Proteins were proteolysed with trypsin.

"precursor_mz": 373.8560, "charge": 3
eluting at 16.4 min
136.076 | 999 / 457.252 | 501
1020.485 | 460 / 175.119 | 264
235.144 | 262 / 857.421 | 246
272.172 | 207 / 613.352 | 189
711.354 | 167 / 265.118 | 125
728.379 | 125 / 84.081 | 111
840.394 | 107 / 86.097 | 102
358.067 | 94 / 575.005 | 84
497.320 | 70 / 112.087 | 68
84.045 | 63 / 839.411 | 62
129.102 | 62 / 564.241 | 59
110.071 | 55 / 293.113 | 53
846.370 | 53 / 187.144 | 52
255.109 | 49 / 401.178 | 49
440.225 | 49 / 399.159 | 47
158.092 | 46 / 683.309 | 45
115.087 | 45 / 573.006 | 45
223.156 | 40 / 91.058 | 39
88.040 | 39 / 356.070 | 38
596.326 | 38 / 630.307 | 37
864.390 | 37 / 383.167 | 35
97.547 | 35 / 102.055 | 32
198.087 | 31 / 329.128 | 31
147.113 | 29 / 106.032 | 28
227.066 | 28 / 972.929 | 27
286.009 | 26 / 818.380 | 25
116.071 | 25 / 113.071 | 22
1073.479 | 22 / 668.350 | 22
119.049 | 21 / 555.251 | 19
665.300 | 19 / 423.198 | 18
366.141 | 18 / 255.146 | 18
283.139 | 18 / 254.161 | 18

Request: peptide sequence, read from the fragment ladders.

At charge 3+, a precursor m/z of 373.8560 gives a neutral mass of 1118.546 Da.

Beginning at water plus a proton (19.018), read the y ions from the C-terminus:
y1 175.119: +156.101 = R
y ion 457.252: +282.133 = residues not identified by this step
y ion 613.352: +156.100 = R
y ion 728.379: +115.027 = D
y ion 857.421: +129.042 = E
y ion 1020.485: +163.064 = Y
Beyond the last y ion, up to the whole peptide (MH+): 99.07 = V

Combined: VYEDR<282.133>R. These steps give only the mass of each gap.

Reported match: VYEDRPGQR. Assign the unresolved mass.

Gap 282.133 -> PGQ (282.133)
Whole peptide: calculated 1118.547 Da, measured 1118.546.

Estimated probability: 99%
Annotation:
mz,ion
136.076,Imm-Y
457.252,y4
1020.485,y8
175.119,y1
235.144,a2
857.421,y7
613.352,y5
711.354,y6-NH3
265.118,internal YE-CO
728.379,y6
840.394,y7-NH3
112.087,Imm-R-NH3
84.045,Imm-E-H2O
839.411,y7-H2O
564.241,internal YEDR
293.113,internal YE
401.178,internal EDR
440.225,y4-NH3
158.092,y1-NH3
88.040,Imm-D
596.326,y5-NH3
383.167,internal EDR-H2O
102.055,Imm-E
283.139,internal PGQ
254.161,internal RP